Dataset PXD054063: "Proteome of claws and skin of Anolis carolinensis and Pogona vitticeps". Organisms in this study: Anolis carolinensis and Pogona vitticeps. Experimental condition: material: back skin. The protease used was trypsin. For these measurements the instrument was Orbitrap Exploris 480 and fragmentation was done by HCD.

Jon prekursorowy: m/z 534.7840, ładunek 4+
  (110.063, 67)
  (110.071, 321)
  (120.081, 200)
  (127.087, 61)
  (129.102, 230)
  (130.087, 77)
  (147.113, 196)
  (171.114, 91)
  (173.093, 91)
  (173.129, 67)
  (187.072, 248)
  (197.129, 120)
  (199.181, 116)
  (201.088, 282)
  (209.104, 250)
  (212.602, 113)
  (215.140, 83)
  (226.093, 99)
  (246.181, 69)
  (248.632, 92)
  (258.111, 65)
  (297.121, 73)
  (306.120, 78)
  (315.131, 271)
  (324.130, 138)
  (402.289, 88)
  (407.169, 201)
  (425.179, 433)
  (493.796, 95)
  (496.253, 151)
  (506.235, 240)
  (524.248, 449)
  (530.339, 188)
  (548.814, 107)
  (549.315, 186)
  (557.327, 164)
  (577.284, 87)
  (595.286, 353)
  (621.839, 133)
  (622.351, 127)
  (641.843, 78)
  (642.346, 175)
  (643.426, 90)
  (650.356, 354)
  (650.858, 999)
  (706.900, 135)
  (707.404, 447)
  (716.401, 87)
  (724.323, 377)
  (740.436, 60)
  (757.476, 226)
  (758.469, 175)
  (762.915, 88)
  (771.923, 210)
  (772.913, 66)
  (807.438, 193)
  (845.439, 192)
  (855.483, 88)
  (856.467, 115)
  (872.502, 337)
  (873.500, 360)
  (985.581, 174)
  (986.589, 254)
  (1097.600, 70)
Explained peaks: 147.113 = y1, 246.181 = y2, 402.289 = y3, 530.339 = y4, 643.426 = y5, 757.476 = y6, 872.502 = y7, 985.581 = y8, 557.327 = y9²⁺, 621.839 = y10²⁺, 650.356 = y11²⁺, 706.900 = y12²⁺, 856.467 = y15²⁺, 209.104 = b2, 324.130 = b3, 425.179 = b4, 524.248 = b5, 595.286 = b6, 724.323 = b7, 129.102 = y1-H2O, 130.087 = y1-NH3, 740.436 = y6-NH3, 855.483 = y7-NH3, 548.814 = y9-NH3²⁺, 641.843 = y11-NH3²⁺, 762.915 = y13-NH3²⁺, 306.120 = b3-H2O, 407.169 = b4-H2O, 506.235 = b5-H2O, 577.284 = b6-H2O, 496.253 = a5, 171.114 = VA internal, 173.093 = AE-CO internal, 187.072 = AD internal, 201.088 = AE internal, 258.111 = EQ internal, 297.121 = GEQ-H2O internal, 315.131 = GEQ internal, 110.071 = Imm-H, 873.500 = y7 13C
Peptide: HADTVAELGEQIDNLQRVK
P(correct): 99%
Chemical formula: C90H150N28O32
Precursor error: +4.6 ppm
Share of listed intensity explained: 64%
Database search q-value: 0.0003
Observed mass: 2135.107 Da